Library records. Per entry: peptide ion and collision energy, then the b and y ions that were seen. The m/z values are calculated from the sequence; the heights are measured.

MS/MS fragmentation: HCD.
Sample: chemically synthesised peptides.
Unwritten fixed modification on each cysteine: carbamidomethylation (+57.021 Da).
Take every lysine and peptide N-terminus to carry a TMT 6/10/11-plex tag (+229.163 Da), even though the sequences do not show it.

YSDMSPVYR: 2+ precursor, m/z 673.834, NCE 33
175.119 : 100% [y1]
338.182 : 6% [y2]
393.234 : 26% [b1]
480.266 : 5% [b2]
534.303 : 16% [y4]
595.292 : 96% [b3]
621.336 : 80% [y5]
726.333 : 15% [b4]
752.376 : 86% [y6]
813.365 : 50% [b5]
867.403 : 8% [y7]
954.435 : 27% [y8]
1009.486 : 27% [b7]
1172.550 : 17% [b8]

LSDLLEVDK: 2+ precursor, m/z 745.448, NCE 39
343.254 : 34% [b1]
376.276 : 100% [y1]
430.286 : 12% [b2]
491.303 : 22% [y2]
545.313 : 90% [b3]
590.371 : 25% [y3]
658.397 : 32% [b4]
719.414 : 22% [y4]
771.481 : 22% [b5]
832.498 : 15% [y5]
900.524 : 29% [b6]
945.582 : 21% [y6]
999.592 : 10% [b7]
1060.609 : 5% [y7]
1114.619 : 19% [b8]
1147.641 : 13% [y8]

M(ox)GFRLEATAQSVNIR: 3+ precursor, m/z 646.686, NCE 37
175.119 : 100% [y1]
288.203 : 11% [y2]
402.246 : 78% [y3]
490.265 : 6% [b6++]
501.314 : 6% [y4]
588.346 : 22% [y5]
675.856 : 6% [b10++]
716.405 : 17% [y6]
719.372 : 11% [b11++]
737.397 : 11% [b4]
752.915 : 6% [y13++]
781.426 : 33% [y14++]
787.442 : 22% [y7]
825.927 : 11% [b13++]
888.490 : 17% [y8]
959.527 : 17% [y9]
1201.654 : 6% [y11]

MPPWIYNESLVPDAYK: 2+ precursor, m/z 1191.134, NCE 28
361.211 : 23% [b1]
376.276 : 6% [y1]
458.263 : 3% [b2]
539.339 : 4% [y2]
610.376 : 19% [y3]
741.396 : 3% [b4]
822.456 : 34% [y5]
854.480 : 8% [b5]
921.524 : 6% [y6]
1011.033 : 100% [y15++]
1017.543 : 4% [b6]
1121.640 : 4% [y8]
1131.586 : 2% [b7]
1250.683 : 3% [y9]
1260.628 : 2% [b8]
1364.726 : 3% [y10]
1460.745 : 4% [b10]
1527.789 : 5% [y11]
1559.813 : 12% [b11]
1771.893 : 3% [b13]

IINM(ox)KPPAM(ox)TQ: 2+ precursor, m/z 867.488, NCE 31
147.076 : 5% [y1]
248.124 : 9% [y2]
343.254 : 100% [b1]
395.159 : 5% [y3]
456.338 : 53% [b2]
537.841 : 39% [b5++]
563.249 : 7% [y5]
570.381 : 28% [b3]
586.367 : 14% [b6++]
660.302 : 96% [y6]
670.412 : 55% [b8++]
717.417 : 12% [b4]
743.930 : 36% [b9++]
794.454 : 37% [b10++]
1017.560 : 10% [y7]
1074.675 : 29% [b5]
1164.595 : 2% [y8]
1278.638 : 6% [y9]
1339.817 : 2% [b8]
1391.722 : 6% [y10]